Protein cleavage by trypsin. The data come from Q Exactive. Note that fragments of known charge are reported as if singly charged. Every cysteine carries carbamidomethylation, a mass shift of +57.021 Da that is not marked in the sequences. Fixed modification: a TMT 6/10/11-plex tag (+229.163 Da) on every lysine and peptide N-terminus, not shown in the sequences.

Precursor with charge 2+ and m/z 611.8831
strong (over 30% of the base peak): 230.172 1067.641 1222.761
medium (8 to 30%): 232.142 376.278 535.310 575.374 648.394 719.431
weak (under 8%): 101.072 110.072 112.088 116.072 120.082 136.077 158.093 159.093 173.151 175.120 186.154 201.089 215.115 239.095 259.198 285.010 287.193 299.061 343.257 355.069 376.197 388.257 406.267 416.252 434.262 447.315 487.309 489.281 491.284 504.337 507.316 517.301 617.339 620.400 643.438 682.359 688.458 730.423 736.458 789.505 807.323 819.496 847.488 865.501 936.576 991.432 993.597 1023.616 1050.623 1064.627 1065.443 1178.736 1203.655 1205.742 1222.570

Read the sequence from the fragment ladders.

Neutral mass 1221.752 Da (precursor m/z 611.8831, 2+).

Start at 19.018 (water plus a proton) and follow the y series from the C-terminus:
y1 376.278: +357.260 = K(+229.16)
y2 504.337: +128.059 = Q
y3 575.374: +71.037 = A
y4 688.458: +113.084 = L/I
y5 789.505: +101.047 = T
y6 936.576: +147.071 = F
Remainder from the last y ion to MH+: 286.18 = G with the terminal +229.16

Series: b; read from: N-terminus; start: a proton (1.007):
b1 287.193: +286.186 = G with the terminal +229.16
b2 434.262: +147.069 = F
b3 535.310: +101.048 = T
b4 648.394: +113.084 = L/I
b5 719.431: +71.037 = A
b6 847.488: +128.057 = Q
From the last b ion up to MH+ less water: 357.26 = K(+229.16)

Spectrum assigned to GFTLAQK (calc. 1221.749 Da). Caveat: nothing in these steps tells L from I.

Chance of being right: 99%
What each peak is: 101.072 (imm Q), 120.082 (imm F), 230.172 (intact tag), 259.198 (a1), 287.193 (b1), 376.278 (y1), 406.267 (a2), 416.252 (b2-18), 434.262 (b2), 487.309 (y2-17), 504.337 (y2), 507.316 (a3), 517.301 (b3-18), 535.310 (b3), 575.374 (y3), 620.400 (a4), 648.394 (b4), 688.458 (y4), 719.431 (b5), 789.505 (y5), 819.496 (a6), 847.488 (b6), 936.576 (y6), 1222.761 (parent)